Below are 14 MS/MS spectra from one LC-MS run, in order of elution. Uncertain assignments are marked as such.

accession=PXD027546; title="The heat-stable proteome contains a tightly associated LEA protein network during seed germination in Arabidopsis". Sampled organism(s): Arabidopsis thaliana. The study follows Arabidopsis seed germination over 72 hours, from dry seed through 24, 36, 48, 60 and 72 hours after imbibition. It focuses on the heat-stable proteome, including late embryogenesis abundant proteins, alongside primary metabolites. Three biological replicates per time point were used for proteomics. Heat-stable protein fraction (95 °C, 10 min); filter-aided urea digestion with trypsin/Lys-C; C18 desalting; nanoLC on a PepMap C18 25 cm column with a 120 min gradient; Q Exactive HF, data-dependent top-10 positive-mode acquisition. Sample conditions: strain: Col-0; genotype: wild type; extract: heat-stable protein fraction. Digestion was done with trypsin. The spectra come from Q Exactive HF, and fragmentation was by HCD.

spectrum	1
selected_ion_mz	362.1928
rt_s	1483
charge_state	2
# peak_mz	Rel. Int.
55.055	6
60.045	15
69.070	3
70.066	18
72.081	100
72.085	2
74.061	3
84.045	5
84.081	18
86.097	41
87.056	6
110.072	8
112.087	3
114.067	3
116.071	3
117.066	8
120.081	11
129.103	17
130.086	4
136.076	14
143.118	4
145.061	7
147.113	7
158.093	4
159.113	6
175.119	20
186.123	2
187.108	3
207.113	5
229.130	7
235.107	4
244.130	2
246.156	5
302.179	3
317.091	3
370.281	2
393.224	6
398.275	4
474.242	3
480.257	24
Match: SGVSFAR - high, 98%
Identified fragments:
* 175.119 = y1
* 246.156 = y2
* 393.224 = y3
* 480.257 = y4
* 145.061 = b2
* 244.130 = b3
* 158.093 = y1-17
* 229.130 = y2-17
* 60.045 = a1
* 117.066 = a2
* 159.113 = internal VS-28
* 187.108 = internal VS
* 207.113 = internal SF-28
* 235.107 = internal SF
* 72.081 = immonium V
* 112.087 = immonium R-17
* 120.081 = immonium F

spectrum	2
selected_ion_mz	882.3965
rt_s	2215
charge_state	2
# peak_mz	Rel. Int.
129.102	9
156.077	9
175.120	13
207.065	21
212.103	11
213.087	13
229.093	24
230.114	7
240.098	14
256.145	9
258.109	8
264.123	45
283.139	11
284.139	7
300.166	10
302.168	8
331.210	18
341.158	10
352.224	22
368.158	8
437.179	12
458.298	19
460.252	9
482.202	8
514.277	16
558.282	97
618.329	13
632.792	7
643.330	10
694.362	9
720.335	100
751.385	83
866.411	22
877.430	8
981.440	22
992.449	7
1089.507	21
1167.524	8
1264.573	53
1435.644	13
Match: GGNVGNPWDDGPHEGVR via the M+1 peak - high, 98%
Identified fragments:
* 175.120 = y1
* 331.210 = y3
* 460.252 = y4
* 694.362 = y6
* 751.385 = y7
* 866.411 = y8
* 981.440 = y9
* 1167.524 = y10
* 1264.573 = y11
* 632.792 = y11^2
* 1435.644 = y13
* 229.093 = b3
* 368.158 = b5-17
* 482.202 = b6-17

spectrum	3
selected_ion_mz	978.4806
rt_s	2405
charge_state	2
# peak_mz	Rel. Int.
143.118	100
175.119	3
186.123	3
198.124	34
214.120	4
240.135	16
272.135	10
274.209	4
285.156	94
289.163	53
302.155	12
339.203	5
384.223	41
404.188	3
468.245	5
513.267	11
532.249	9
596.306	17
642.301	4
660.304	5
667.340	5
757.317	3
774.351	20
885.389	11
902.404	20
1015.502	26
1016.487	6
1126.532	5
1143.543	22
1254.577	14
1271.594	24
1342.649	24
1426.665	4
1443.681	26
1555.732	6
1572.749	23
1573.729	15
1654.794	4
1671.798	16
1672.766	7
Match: (+57.02)-INVETAQQLQNQQDNR - medium, 70% / other - very low, 30%
Identified fragments:
* 175.119 = y1
* 289.163 = y2
* 404.188 = y3
* 532.249 = y4
* 660.304 = y5
* 774.351 = y6
* 902.404 = y7
* 1015.502 = y8
* 1143.543 = y9
* 1271.594 = y10
* 1342.649 = y11
* 1443.681 = y12
* 1572.749 = y13
* 1671.798 = y14
* 285.156 = b2
* 384.223 = b3
* 513.267 = b4
* 272.135 = y2-17
* 642.301 = y5-18
* 757.317 = y6-17
* 885.389 = y7-17
* 1126.532 = y9-17
* 1254.577 = y10-17
* 1426.665 = y12-17
* 1555.732 = y13-17
* 1654.794 = y14-17
* 596.306 = b5-18
* 667.340 = b6-18
* 143.118 = a1
* 186.123 = internal NV-28
* 214.120 = internal NV

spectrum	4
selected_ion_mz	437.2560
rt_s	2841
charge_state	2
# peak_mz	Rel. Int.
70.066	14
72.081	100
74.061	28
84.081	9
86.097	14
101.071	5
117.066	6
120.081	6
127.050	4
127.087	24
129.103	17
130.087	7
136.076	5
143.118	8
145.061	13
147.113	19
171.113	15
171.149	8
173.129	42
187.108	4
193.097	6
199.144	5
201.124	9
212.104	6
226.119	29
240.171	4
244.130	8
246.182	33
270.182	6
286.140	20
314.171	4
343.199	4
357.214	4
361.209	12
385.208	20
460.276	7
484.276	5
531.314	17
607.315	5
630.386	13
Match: (+43.01)-TVVAVDVK - fairly high, 90%
Identified fragments:
* 147.113 = y1
* 246.182 = y2
* 361.209 = y3
* 460.276 = y4
* 531.314 = y5
* 630.386 = y6
* 145.061 = b1
* 244.130 = b2
* 343.199 = b3
* 129.103 = y1-18
* 130.087 = y1-17
* 226.119 = b2-18
* 117.066 = a1
* 143.118 = internal VA-28
* 171.113 = internal VA
* 171.149 = internal VV-28
* 199.144 = internal VV
* 270.182 = internal VVA
* 286.140 = internal AVD
* 314.171 = internal VDV
* 385.208 = internal VAVD
* 72.081 = immonium V
* 74.061 = immonium T
* 84.081 = immonium K-17

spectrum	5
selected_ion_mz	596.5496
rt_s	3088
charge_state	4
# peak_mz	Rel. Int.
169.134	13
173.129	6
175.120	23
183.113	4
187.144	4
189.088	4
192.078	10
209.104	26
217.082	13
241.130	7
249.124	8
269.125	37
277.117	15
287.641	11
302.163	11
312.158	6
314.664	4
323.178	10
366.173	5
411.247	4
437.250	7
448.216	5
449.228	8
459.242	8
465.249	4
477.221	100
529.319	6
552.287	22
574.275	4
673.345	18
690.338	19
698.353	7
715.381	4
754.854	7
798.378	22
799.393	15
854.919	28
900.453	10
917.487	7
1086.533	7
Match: AHPGNPVISEFEWTTGETPRR via the M+2 peak - high, 99%
Identified fragments:
* 175.120 = y1
* 529.319 = y4
* 715.381 = y6
* 917.487 = y8
* 459.242 = y8^2
* 552.287 = y9^2
* 690.338 = y11^2
* 754.854 = y12^2
* 798.378 = y13^2
* 854.919 = y14^2
* 209.104 = b2
* 477.221 = b5
* 574.275 = b6
* 287.641 = b6^2
* 673.345 = b7
* 411.247 = y3-17
* 698.353 = y6-17
* 900.453 = y8-17
* 1086.533 = y9-17
* 449.228 = a5
* 189.088 = internal SE-28
* 217.082 = internal SE
* 249.124 = internal EF-28
* 269.125 = internal PGN
* 277.117 = internal EF
* 465.249 = internal PGNPV

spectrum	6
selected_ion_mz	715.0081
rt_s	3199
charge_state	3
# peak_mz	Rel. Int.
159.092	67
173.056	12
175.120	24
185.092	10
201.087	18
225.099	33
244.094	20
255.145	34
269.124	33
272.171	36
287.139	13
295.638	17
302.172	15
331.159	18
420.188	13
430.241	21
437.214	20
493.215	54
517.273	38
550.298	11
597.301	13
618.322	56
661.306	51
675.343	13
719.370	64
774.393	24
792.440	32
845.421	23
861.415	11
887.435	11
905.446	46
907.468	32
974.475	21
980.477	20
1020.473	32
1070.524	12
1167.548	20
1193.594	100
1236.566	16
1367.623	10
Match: SHPGNPAIAEFDWTTSGTPR via the M+2 peak - high, 99%
Identified fragments:
* 175.120 = y1
* 272.171 = y2
* 430.241 = y4
* 517.273 = y5
* 618.322 = y6
* 719.370 = y7
* 905.446 = y8
* 1020.473 = y9
* 1167.548 = y10
* 1367.623 = y12
* 225.099 = b2
* 493.215 = b5
* 295.638 = b6^2
* 661.306 = b7
* 331.159 = b7^2
* 774.393 = b8
* 845.421 = b9
* 974.475 = b10
* 1236.566 = b12
* 255.145 = y2-17
* 887.435 = y8-18
* 201.087 = internal AE
* 269.124 = internal PGN
* 437.214 = internal PGNPA
* 550.298 = internal PGNPAI
* 159.092 = immonium W

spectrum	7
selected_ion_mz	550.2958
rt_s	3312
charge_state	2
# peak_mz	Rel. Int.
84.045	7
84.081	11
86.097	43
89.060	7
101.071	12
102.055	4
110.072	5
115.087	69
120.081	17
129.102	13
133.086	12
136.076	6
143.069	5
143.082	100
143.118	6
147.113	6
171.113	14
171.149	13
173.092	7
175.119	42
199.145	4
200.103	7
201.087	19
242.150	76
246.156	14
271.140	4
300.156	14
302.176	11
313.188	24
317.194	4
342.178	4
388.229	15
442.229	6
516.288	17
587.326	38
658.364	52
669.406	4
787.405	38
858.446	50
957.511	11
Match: (+43.01)-VVAEAAQAAAR - fairly high, 90%
Identified fragments:
* 175.119 = y1
* 246.156 = y2
* 317.194 = y3
* 388.229 = y4
* 516.288 = y5
* 587.326 = y6
* 658.364 = y7
* 787.405 = y8
* 858.446 = y9
* 957.511 = y10
* 143.082 = b1
* 242.150 = b2
* 313.188 = b3
* 442.229 = b4
* 115.087 = a1
* 143.118 = internal VA-28
* 171.113 = internal VA
* 173.092 = internal AE-28
* 200.103 = internal AQ
* 201.087 = internal AE
* 271.140 = internal AAQ
* 300.156 = internal VAE
* 342.178 = internal AAQA
* 84.045 = immonium E-18
* 101.071 = immonium Q
* 102.055 = immonium E

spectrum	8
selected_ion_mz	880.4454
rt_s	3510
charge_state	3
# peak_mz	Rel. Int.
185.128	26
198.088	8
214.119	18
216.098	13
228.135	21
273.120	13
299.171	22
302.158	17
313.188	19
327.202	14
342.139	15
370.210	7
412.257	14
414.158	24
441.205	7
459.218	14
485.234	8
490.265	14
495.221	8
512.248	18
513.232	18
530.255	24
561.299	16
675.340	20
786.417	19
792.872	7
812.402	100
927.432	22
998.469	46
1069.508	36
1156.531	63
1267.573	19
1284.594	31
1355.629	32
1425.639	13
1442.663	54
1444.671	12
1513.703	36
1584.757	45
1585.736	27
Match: ASGTNVIALAGVAASAQSAADHNATVDR via the M+1 peak - high, 99%
Identified fragments:
* 490.265 = y4
* 561.299 = y5
* 675.340 = y6
* 812.402 = y7
* 927.432 = y8
* 998.469 = y9
* 1069.508 = y10
* 1156.531 = y11
* 1284.594 = y12
* 1355.629 = y13
* 1442.663 = y14
* 1513.703 = y15
* 1584.757 = y16
* 792.872 = y16^2
* 216.098 = b3
* 530.255 = b6
* 273.120 = y2-17
* 1267.573 = y12-17
* 1425.639 = y14-17
* 198.088 = b3-18
* 414.158 = b5-17
* 512.248 = b6-18
* 513.232 = b6-17
* 185.128 = internal IA
* 214.119 = internal NV
* 228.135 = internal AGV
* 299.171 = internal AGVA
* 313.188 = internal ALAG
* 327.202 = internal NVI

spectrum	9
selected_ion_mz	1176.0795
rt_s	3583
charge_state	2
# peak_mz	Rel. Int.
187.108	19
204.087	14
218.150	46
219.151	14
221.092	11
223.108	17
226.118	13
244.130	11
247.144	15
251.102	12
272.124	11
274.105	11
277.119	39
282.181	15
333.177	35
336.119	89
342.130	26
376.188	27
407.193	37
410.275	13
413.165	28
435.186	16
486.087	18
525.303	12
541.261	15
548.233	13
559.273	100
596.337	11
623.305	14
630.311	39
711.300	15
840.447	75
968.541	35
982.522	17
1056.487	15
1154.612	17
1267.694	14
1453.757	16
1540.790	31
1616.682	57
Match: YGDVFEVSGELADKPIAPEDAK via the M+1 peak - high, 99%
Identified fragments:
* 218.150 = y2
* 333.177 = y3
* 559.273 = y5
* 630.311 = y6
* 840.447 = y8
* 968.541 = y9
* 1154.612 = y11
* 1267.694 = y12
* 1453.757 = y14
* 1540.790 = y15
* 221.092 = b2
* 336.119 = b3
* 435.186 = b4
* 711.300 = b6
* 541.261 = y5-18
* 407.193 = a4
* 187.108 = internal VS
* 219.151 = internal VF-28
* 244.130 = internal DK
* 247.144 = internal VF
* 272.124 = internal GDV
* 274.105 = internal SGE
* 277.119 = internal FE
* 282.181 = internal PIA
* 342.130 = internal PED
* 376.188 = internal VFE
* 410.275 = internal KPIA
* 413.165 = internal APED
* 623.305 = internal PIAPED

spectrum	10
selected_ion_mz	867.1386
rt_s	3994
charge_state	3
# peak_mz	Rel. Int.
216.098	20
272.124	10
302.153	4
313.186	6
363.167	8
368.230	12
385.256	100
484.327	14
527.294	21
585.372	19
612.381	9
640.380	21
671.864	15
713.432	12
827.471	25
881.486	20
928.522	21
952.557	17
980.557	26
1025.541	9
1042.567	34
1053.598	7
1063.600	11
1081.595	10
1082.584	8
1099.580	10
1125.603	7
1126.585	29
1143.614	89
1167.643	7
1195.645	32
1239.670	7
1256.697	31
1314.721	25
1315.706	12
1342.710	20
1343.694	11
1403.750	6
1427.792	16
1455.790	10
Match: GDVVRIPSGVTNFITNTNQTVPLR via the M+1 peak - high, 99%
Identified fragments:
* 385.256 = y3
* 484.327 = y4
* 585.372 = y5
* 713.432 = y6
* 827.471 = y7
* 928.522 = y8
* 1042.567 = y9
* 1143.614 = y10
* 1256.697 = y11
* 1403.750 = y12
* 272.124 = b3
* 527.294 = b5
* 640.380 = b6
* 881.486 = b9
* 980.557 = b10
* 1081.595 = b11
* 1195.645 = b12
* 1342.710 = b13
* 671.864 = b13^2
* 1455.790 = b14
* 368.230 = y3-17
* 1025.541 = y9-17
* 1125.603 = y10-18
* 1126.585 = y10-17
* 1239.670 = y11-17
* 1063.600 = b11-18
* 612.381 = a6
* 952.557 = a10
* 1167.643 = a12
* 1314.721 = a13
* 216.098 = internal TN
* 363.167 = internal TNF

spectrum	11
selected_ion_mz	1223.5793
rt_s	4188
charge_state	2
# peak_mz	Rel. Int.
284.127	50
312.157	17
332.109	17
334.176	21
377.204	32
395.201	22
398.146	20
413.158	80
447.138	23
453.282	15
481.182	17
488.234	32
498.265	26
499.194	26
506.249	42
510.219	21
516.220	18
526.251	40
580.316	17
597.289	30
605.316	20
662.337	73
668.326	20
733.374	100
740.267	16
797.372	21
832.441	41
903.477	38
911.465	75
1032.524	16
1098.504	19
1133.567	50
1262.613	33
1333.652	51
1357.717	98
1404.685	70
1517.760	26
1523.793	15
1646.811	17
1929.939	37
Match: GNWGTPGEEIAAETEAVAGVETEK via the M+1 peak - high, 99%
Identified fragments:
* 377.204 = y3
* 506.249 = y4
* 605.316 = y5
* 662.337 = y6
* 733.374 = y7
* 832.441 = y8
* 903.477 = y9
* 1032.524 = y10
* 1133.567 = y11
* 1262.613 = y12
* 1333.652 = y13
* 1404.685 = y14
* 1517.760 = y15
* 1646.811 = y16
* 1929.939 = y19
* 516.220 = b5
* 488.234 = y4-18
* 398.146 = b4-17
* 499.194 = b5-17
* 284.127 = internal PGE
* 526.251 = internal PGEEI
* 597.289 = internal PGEEIA

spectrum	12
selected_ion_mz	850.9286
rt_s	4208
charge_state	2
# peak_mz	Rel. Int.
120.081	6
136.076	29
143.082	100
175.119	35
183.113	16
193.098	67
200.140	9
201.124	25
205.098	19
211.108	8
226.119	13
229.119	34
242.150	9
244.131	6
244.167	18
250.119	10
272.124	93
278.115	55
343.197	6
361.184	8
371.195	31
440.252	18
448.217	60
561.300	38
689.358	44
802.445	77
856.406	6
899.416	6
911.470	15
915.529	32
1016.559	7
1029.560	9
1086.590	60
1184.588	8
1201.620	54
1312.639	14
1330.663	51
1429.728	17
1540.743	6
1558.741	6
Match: (+43.01)-VEVEDGNILQISGER - fairly high, 85% / other - very low, 15%
Identified fragments:
* 175.119 = y1
* 361.184 = y3
* 448.217 = y4
* 561.300 = y5
* 689.358 = y6
* 802.445 = y7
* 915.529 = y8
* 1086.590 = y10
* 1201.620 = y11
* 1330.663 = y12
* 1429.728 = y13
* 143.082 = b1
* 272.124 = b2
* 371.195 = b3
* 899.416 = b8
* 1184.588 = y11-17
* 1312.639 = y12-18
* 244.131 = a2
* 343.197 = a3
* 183.113 = internal IS-18
* 201.124 = internal IS
* 211.108 = internal EV-18
* 229.119 = internal EV
* 242.150 = internal LQ

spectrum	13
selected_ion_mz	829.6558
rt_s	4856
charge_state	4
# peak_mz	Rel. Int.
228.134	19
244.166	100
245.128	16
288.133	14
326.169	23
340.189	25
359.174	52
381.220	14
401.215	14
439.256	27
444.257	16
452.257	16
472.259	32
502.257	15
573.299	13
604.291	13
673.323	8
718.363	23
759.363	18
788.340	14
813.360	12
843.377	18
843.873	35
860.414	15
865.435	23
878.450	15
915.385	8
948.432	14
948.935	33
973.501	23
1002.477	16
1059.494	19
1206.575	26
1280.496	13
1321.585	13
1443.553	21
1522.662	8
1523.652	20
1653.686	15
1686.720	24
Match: TLWTPFNLFAIDPIYSNDFGHFHEAHPK via the M+1 peak - medium, 65% / TLWTPFNLFAIDPIYSN(+0.98)DFGHFHEAHPK - very low, 15% / other - very low, 20%
The 1 Da shift has two readings: isotope or deamidation.
Identified fragments for the first candidate:
* 244.166 = y2
* 381.220 = y3
* 452.257 = y4
* 718.363 = y6
* 865.435 = y7
* 1002.477 = y8
* 1059.494 = y9
* 1206.575 = y10
* 1321.585 = y11
* 1522.662 = y13
* 843.377 = y14^2
* 948.432 = y16^2
* 401.215 = b3
* 502.257 = b4
* 860.414 = b7
* 973.501 = b8
* 228.134 = internal NL
* 245.128 = internal PF
* 288.133 = internal WT
* 326.169 = internal IDP
* 843.873 = y14^2+i
* 948.935 = y16^2+i

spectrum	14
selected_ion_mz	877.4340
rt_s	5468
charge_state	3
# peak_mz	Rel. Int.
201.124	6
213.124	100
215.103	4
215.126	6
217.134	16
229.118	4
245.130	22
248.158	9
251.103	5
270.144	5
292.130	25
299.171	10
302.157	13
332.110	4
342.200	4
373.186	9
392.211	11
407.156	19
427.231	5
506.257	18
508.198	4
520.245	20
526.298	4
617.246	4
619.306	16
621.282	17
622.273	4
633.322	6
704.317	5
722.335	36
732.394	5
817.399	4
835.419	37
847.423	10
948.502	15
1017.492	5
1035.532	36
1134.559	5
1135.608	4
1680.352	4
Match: VDYQLIDISEDGFVSLLTDNGSTK via the M+1 peak - high, 99%
Identified fragments:
* 248.158 = y2
* 392.211 = y4
* 506.257 = y5
* 621.282 = y6
* 722.335 = y7
* 835.419 = y8
* 948.502 = y9
* 1035.532 = y10
* 215.103 = b2
* 619.306 = b5
* 732.394 = b6
* 847.423 = b7
* 704.317 = y7-18
* 817.399 = y8-18
* 201.124 = internal IS
* 229.118 = internal ID
* 292.130 = internal YQ
* 332.110 = internal SED
* 342.200 = internal LID
* 407.156 = internal DYQ